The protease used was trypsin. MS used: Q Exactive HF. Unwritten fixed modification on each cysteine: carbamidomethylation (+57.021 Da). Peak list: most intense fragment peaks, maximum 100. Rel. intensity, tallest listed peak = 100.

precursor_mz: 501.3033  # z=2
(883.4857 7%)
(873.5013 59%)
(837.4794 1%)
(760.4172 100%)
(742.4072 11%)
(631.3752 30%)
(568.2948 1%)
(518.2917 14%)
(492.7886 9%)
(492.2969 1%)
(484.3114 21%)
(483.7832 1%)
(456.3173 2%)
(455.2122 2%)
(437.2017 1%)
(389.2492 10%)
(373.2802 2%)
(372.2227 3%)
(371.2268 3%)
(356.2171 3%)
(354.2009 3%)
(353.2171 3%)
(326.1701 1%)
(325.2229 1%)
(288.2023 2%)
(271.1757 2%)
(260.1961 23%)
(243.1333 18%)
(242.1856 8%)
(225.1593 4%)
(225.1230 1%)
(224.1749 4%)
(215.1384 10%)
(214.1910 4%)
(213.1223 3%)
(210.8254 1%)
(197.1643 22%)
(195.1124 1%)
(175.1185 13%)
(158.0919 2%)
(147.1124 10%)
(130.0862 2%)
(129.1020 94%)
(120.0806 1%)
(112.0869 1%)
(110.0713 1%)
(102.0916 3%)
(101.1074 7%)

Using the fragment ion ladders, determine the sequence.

Neutral mass 1000.592 Da (precursor m/z 501.3033, 2+).

y series, reading in from the C-terminus, initial value water plus a proton (19.018):
y1 175.1185: +156.1007 = R
y2 288.2023: +113.0838 = L/I
y3 389.2492: +101.0469 = T
y4 518.2917: +129.0425 = E
y5 631.3752: +113.0835 = L/I
y6 760.4172: +129.0420 = E
y7 873.5013: +113.0841 = L/I
From the final y ion to the whole peptide (MH+): 128.10 = K

In the b series, reading runs from the N-terminus and begins at a proton (1.007):
b2 242.1856: +241.1783 = a gap, perhaps K + L/I
b3 371.2268: +129.0412 = E
b4 484.3114: +113.0846 = L/I

The match is the peptide KIEIETLR. Its calculated mass is 1000.592 Da. The masses do not tell L from I, so that choice is not read from the ladders.

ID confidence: 0.99
Fragment assignments:
101.11 → a(1)
112.09 → immonium R-NH3
158.09 → y(1)-NH3
175.12 → y(1)
214.19 → a(2)
215.14 → int TL
224.17 → b(2)-H2O
225.12 → int IE-H2O
225.16 → b(2)-NH3
242.19 → b(2)
243.13 → int IE
271.18 → y(2)-NH3
288.20 → y(2)
353.22 → b(3)-H2O
354.20 → b(3)-NH3
356.22 → int IEI
371.23 → b(3)
372.22 → y(3)-NH3
389.25 → y(3)
456.32 → a(4)
484.31 → b(4)
492.30 → prec-H2O^2+
492.79 → prec-NH3^2+
518.29 → y(4)
631.38 → y(5)
742.41 → y(6)-H2O
760.42 → y(6)
873.50 → y(7)